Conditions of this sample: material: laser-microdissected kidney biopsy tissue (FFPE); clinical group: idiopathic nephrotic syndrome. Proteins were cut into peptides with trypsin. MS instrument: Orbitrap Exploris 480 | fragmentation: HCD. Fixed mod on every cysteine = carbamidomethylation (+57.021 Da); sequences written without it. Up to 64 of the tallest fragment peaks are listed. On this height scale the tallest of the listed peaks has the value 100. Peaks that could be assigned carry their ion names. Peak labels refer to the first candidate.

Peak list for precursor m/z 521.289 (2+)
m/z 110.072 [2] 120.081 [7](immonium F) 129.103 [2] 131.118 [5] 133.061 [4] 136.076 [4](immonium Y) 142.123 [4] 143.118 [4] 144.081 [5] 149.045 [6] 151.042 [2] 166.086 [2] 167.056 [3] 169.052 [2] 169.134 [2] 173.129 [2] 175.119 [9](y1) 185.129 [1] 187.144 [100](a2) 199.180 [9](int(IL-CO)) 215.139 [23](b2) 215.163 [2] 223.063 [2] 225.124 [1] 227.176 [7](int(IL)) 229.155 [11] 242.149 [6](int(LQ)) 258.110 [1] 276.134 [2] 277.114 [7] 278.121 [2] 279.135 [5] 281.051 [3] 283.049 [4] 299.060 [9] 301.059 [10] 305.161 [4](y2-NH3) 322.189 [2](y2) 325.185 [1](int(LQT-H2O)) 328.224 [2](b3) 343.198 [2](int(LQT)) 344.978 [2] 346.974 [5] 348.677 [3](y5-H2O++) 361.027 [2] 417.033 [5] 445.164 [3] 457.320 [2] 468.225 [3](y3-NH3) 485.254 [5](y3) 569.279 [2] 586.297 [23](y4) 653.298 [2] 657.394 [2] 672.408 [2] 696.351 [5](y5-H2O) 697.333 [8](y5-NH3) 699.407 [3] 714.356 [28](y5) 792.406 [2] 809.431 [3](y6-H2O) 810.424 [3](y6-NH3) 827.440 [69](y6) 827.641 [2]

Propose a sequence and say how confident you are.
- TILQTYFR, very strong

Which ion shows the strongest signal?
The peak at m/z 187.144 belongs to a2, i.e. the first 2 residues (TI), charge 1+, minus CO.

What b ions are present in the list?
b2 and b3.

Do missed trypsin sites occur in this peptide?
The peptide contains none.